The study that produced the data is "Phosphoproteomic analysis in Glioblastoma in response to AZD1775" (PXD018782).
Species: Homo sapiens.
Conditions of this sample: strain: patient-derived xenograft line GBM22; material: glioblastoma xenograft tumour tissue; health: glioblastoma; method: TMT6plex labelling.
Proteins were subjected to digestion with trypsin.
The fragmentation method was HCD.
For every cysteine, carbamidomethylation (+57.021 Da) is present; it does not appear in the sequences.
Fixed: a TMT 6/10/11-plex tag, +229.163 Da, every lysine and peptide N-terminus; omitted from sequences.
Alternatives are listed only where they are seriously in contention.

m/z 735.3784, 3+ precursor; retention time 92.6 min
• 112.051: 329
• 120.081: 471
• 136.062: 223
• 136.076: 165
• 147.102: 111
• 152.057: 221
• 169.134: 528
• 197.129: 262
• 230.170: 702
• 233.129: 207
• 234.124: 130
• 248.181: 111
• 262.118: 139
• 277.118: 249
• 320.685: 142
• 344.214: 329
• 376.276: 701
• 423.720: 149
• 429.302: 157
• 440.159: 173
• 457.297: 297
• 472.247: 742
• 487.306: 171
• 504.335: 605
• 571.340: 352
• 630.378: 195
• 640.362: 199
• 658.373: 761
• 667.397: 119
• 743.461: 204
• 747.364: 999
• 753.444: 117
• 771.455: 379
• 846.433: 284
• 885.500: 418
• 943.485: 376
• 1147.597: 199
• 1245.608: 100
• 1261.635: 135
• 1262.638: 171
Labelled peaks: 120.081 -> immonium F, 136.076 -> immonium Y, 169.134 -> internal-PV-CO, 197.129 -> internal-PV, 230.170 -> tag ion, 234.124 -> internal-NF-CO, 262.118 -> internal-NF, 344.214 -> b1+, 376.276 -> y1+, 423.720 -> y4++, 429.302 -> a2+, 440.159 -> internal-PVY[Phospho], 457.297 -> b2+, 472.247 -> y5++, 487.306 -> y2-NH3+, 504.335 -> y2+, 571.340 -> b3+, 630.378 -> a4+, 640.362 -> b4-H2O+, 658.373 -> b4+, 743.461 -> a5+, 747.364 -> y3+, 753.444 -> b5-H2O+, 771.455 -> b5+, 846.433 -> y4+, 885.500 -> b6+, 943.485 -> y5+, 1147.597 -> b8+, 1261.635 -> b9+, 1262.638 -> b9+ isotope
Ranked matches:
1. NINSINFDNPVY[Phospho]QK, 99%
Elemental formula: C90[13C]8H153N22[15N]2O31P
Share of listed intensity explained: 85%
Protein match: Low-density lipoprotein receptor (LDLR, P01130)
Location: 817-830
Precursor neutral mass: 2203.113 Da